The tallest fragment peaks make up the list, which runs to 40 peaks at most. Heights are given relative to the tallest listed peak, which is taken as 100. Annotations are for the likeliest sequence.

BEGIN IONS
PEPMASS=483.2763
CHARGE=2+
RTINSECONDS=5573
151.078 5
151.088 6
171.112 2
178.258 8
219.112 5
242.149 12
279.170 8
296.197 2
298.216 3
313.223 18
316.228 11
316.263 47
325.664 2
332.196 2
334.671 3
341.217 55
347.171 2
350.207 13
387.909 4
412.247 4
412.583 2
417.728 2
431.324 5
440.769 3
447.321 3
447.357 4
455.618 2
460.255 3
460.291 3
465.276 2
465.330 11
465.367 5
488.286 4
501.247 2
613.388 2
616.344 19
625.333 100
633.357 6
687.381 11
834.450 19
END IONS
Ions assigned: 279.17 [y2 +FL] | 350.21 [y3 +A] | 625.33 [y5 +FQ] | 171.11 [b2 +GL] | 242.15 [b3 +A] | 341.22 [b4 +V] | 488.29 [b5 +F] | 616.34 [b6 +Q] | 687.38 [b7 +A] | 834.45 [b8 +F] | 332.20 [y3-H2O] | 460.26 [y4-H2O] | 313.22 [a4] | 460.29 [a5] | 219.11 [internal AF] | 347.17 [internal FQA]
Suggested sequence: GLAVFQAFL
Est. probability: 99%
Competing matches: none close
Mods: none | Chemical formula: C48H72N10O11 | Calculated mass: 964.5382 Da | Intensity explained: 66% | Protein: Regulator of G-protein signaling 3 (RGS3, P49796) | Protein positions: 1083-1091 | Residues the ladder does not order: G1-L2

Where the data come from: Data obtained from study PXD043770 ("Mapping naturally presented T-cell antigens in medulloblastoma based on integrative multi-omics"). Species of origin: Homo sapiens. Experimental condition: material: brain tumor tissue; clinical group: medulloblastoma; extract: HLA class I immunoprecipitation (W6/32). Enzyme: none (no digestion step). How were the spectra acquired? On Orbitrap Fusion Lumos, using CID.